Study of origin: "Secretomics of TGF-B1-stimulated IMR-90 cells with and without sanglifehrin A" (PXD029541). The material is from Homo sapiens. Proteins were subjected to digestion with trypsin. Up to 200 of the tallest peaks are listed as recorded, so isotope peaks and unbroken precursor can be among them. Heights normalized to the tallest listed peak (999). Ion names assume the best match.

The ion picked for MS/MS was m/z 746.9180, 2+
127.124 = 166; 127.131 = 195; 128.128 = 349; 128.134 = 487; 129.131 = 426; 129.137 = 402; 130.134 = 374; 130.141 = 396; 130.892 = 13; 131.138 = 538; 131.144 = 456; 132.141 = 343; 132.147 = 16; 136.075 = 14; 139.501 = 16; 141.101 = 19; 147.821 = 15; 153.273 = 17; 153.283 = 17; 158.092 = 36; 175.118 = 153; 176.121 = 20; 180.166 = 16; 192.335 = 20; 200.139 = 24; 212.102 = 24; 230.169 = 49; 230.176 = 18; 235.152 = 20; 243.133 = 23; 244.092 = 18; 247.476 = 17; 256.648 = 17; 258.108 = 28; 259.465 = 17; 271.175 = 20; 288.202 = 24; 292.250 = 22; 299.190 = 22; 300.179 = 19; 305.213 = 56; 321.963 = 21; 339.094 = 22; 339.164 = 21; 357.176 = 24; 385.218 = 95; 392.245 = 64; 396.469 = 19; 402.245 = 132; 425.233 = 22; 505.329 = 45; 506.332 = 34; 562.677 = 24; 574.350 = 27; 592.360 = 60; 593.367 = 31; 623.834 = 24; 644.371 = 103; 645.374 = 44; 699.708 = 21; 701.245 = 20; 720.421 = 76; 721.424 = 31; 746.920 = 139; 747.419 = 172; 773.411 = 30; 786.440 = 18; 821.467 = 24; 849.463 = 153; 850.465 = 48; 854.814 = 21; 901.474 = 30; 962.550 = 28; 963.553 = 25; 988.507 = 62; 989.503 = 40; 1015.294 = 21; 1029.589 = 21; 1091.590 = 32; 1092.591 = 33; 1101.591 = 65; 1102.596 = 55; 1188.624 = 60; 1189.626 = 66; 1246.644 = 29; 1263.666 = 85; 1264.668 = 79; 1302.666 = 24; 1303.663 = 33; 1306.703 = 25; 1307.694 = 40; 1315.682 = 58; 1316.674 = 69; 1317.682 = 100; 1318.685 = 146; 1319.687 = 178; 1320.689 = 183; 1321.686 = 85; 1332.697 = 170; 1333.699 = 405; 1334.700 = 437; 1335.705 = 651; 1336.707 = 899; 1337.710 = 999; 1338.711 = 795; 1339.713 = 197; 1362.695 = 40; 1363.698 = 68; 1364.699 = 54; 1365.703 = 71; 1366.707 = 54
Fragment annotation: 175.118 (y1 +R), 288.202 (y2 +I), 402.245 (y3 +N), 644.371 (y5 +IE), 773.411 (y6 +Q[+0.9840]), 901.474 (y7 +Q), 988.507 (y8 +S), 1101.591 (y9 +L), 392.245 (b1 +[+304.2071]-S), 505.329 (b2 +L), 592.360 (b3 +S), 720.421 (b4 +Q), 849.463 (b5 +Q[+0.9840]), 962.550 (b6 +I), 1091.590 (b7 +E), 158.092 (y1-NH3), 271.175 (y2-NH3), 385.218 (y3-NH3), 574.350 (b3-H2O), 821.467 (a5), 746.920 (precursor++), 305.213 (cleaved tag), 127.124 (tag reporter), 127.131 (tag reporter), 128.128 (tag reporter), 128.134 (tag reporter), 129.131 (tag reporter), 129.137 (tag reporter), 130.134 (tag reporter), 130.141 (tag reporter), 131.138 (tag reporter), 131.144 (tag reporter), 132.141 (tag reporter), 132.147 (tag reporter), 176.121 (y1 iso1), 593.367 (b3 iso1), 645.374 (y5 iso1), 721.424 (b4 iso1), 747.419 (precursor++ iso1), 850.465 (b5 iso1), 963.553 (b6 iso1), 989.503 (y8 iso1), 1092.591 (b7 iso1), 1102.596 (y9 iso1)
Assignment: [+304.2071]-SLSQQ[+0.9840]IENIR
Conf.: 99%
Alternatives: none
PTMs: a TMTpro tag on the N-terminus and deamidation on Q5; Cleavages seen: 9 of 9; Protein match: Collagen alpha-1(I) chain (COL1A1, P02452); Position in protein: 1237-1246; Neutral mass: 1491.821 Da; Order not fixed by the main ion series: none